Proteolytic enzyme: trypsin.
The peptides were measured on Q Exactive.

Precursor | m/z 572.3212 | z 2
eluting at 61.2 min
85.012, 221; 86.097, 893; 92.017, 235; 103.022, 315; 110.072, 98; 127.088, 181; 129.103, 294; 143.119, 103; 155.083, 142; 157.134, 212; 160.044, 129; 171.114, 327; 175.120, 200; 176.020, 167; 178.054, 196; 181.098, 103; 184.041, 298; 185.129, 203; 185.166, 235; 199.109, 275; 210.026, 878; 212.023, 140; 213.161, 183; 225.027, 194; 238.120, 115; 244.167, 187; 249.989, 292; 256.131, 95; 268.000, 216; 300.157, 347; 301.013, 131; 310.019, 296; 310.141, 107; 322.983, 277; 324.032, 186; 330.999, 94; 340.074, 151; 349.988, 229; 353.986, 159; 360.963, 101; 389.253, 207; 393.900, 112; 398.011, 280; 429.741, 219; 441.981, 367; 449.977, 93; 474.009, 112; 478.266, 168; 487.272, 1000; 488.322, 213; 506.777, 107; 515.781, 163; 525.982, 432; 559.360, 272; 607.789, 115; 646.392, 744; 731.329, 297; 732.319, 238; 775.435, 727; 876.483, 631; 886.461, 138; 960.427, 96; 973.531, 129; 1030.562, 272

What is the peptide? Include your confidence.
LGPTESAVTLR (99%)

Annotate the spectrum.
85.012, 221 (?); 86.097, 893 (immonium L/I); 92.017, 235 (?); 103.022, 315 (?); 110.072, 98 (?); 127.088, 181 (?); 129.103, 294 (?); 143.119, 103 (a2); 155.083, 142 (?); 157.134, 212 (?); 160.044, 129 (?); 171.114, 327 (b2); 175.120, 200 (y1); 176.020, 167 (?); 178.054, 196 (?); 181.098, 103 (?); 184.041, 298 (?); 185.129, 203 (?); 185.166, 235 (?); 199.109, 275 (?); 210.026, 878 (?); 212.023, 140 (?); 213.161, 183 (?); 225.027, 194 (?); 238.120, 115 (internal GPT-H2O); 244.167, 187 (?); 249.989, 292 (?); 256.131, 95 (internal GPT); 268.000, 216 (?); 300.157, 347 (?); 301.013, 131 (?); 310.019, 296 (?); 310.141, 107 (?); 322.983, 277 (?); 324.032, 186 (?); 330.999, 94 (?); 340.074, 151 (?); 349.988, 229 (?); 353.986, 159 (?); 360.963, 101 (?); 389.253, 207 (y3); 393.900, 112 (?); 398.011, 280 (?); 429.741, 219 (y8-H2O^2); 441.981, 367 (?); 449.977, 93 (?); 474.009, 112 (?); 478.266, 168 (y9-H2O^2); 487.272, 1000 (y9^2); 488.322, 213 (y4); 506.777, 107 (y10-H2O^2); 515.781, 163 (y10^2); 525.982, 432 (?); 559.360, 272 (y5); 607.789, 115 (?); 646.392, 744 (y6); 731.329, 297 (?); 732.319, 238 (?); 775.435, 727 (y7); 876.483, 631 (y8); 886.461, 138 (?); 960.427, 96 (?); 973.531, 129 (y9); 1030.562, 272 (y10)

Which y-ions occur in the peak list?
y1, y3, y4, y5, y6, y7, y8, y9 and y10.

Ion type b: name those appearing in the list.
b2.